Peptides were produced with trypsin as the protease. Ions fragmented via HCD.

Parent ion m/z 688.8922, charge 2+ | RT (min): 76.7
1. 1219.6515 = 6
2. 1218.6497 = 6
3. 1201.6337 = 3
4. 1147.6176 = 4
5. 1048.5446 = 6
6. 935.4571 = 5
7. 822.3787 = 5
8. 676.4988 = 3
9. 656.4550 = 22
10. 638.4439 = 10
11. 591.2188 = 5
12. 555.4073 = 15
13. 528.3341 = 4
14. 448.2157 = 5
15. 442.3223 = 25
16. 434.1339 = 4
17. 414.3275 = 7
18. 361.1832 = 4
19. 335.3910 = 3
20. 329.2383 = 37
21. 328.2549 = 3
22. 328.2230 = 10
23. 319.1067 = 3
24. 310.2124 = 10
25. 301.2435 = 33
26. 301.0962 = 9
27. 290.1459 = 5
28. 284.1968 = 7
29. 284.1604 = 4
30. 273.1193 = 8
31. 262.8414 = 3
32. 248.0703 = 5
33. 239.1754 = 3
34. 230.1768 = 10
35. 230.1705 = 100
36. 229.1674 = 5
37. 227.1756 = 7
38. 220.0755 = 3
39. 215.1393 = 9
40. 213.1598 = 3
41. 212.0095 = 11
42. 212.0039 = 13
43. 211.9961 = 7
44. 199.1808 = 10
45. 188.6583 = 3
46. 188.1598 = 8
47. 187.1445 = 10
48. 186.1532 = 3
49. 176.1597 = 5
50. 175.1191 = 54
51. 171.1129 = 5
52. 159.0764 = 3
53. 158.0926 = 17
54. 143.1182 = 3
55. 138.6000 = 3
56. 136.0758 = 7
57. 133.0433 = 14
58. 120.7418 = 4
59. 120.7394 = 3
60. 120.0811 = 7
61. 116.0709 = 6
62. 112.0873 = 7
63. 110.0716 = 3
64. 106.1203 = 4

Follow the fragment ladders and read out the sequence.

The precursor is at m/z 688.8922, its charge is 2+, and its neutral mass is 1375.770 Da.

y series, reading in from the C-terminus, initial value water plus a proton (19.018):
y1 175.1191: +156.1013 = R
y2 290.1459: +115.0268 = D
y3 361.1832: +71.0373 = A
y4 448.2157: +87.0325 = S
y 822.3787: +374.1630 = a gap, not read here
y 935.4571: +113.0784 = L/I
y 1048.5446: +113.0875 = L/I
From the final y ion to the full peptide (MH+): 328.23 = V with the terminal +229.16

Here is the b series, read from the N-terminus and starting from a proton (1.007):
b1 329.2383: +328.2310 = V with the terminal +229.16
b2 442.3223: +113.0840 = L/I
b3 555.4073: +113.0850 = L/I
b4 656.4550: +101.0477 = T

Between the cleavages of b 656.4550 and y 448.2157, by the precursor mass: 273.11 = maybe C(+57.02) + L/I, or S + W; order not shown

Result: [TMT6plex]-VLLT{273.11}SADR, incomplete where a mass is shown. Read L as L or I.

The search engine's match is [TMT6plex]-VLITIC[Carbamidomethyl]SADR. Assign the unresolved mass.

273.11 = IC[Carbamidomethyl] (calculated 273.115)
Calculated mass 1375.770 Da; observed 1375.770 Da.

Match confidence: 99%
Fragment matches: 112.0873 = imm. R-NH3, 133.0433 = imm. C(cam), 158.0926 = y1-NH3, 159.0764 = SA internal, 175.1191 = y1, 187.1445 = IT-CO internal, 199.1808 = LI-CO internal, 215.1393 = IT internal, 220.0755 = C[Carbamidomethyl]S-CO internal, 227.1756 = LI internal, 230.1705 = tag ion, 248.0703 = C[Carbamidomethyl]S internal, 273.1193 = y2-NH3, 290.1459 = y2, 301.0962 = C[Carbamidomethyl]SA-H2O internal, 301.2435 = a1, 310.2124 = LIT-H2O internal, 319.1067 = C[Carbamidomethyl]SA internal, 328.2230 = LIT internal, 329.2383 = b1, 361.1832 = y3, 414.3275 = a2, 434.1339 = C[Carbamidomethyl]SAD internal, 442.3223 = b2, 448.2157 = y4, 555.4073 = b3, 591.2188 = y5-NH3, 638.4439 = b4-H2O, 656.4550 = b4, 822.3787 = y7, 935.4571 = y8, 1048.5446 = y9